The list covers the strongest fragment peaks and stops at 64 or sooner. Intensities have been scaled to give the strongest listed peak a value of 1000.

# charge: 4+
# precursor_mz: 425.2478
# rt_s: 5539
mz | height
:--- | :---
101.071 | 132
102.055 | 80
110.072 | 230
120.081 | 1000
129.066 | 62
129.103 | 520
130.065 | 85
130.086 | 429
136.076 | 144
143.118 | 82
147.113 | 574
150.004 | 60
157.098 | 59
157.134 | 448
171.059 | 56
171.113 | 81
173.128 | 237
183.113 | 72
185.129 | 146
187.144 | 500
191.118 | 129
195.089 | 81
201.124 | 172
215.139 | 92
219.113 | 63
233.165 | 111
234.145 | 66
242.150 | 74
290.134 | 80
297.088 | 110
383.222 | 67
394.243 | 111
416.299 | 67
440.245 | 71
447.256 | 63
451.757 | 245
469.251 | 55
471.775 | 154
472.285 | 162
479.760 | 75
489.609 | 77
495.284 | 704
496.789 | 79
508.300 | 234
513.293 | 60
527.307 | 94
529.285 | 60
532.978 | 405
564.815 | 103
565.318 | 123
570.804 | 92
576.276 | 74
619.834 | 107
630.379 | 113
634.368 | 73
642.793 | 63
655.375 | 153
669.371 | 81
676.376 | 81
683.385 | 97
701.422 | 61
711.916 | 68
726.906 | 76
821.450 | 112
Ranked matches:
1. TIRTPNIDRLASGGVK [almost certain, 99%]
Modifications: none | Chemical formula: C72H128N24O23 | Calculated monoisotopic mass: 1696.9584 Da | Intensity explained: 43% | Backbone bonds with an ion: 10 of 15 | Species: Homo sapiens
Annotated peaks: y_1-H2O 129.103; y_1-NH3 130.086; y_1 147.113; a_2 187.144; b_2 215.139; y_8(2+) 394.243; y_5 447.256; y_9(2+) 451.757; int. RTPN 469.251; b_4 472.285; y_14(3+) 495.284; y_10(2+) 508.300; y_15(3+) 532.978; y_11(2+) 565.318; b_6 683.385; b_14(2+) 726.906

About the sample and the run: Sampled organism(s): Homo sapiens. The sample: method: Q Exactive, LC-MS/MS. Peptides were generated by digestion with trypsin. Frag. method: HCD.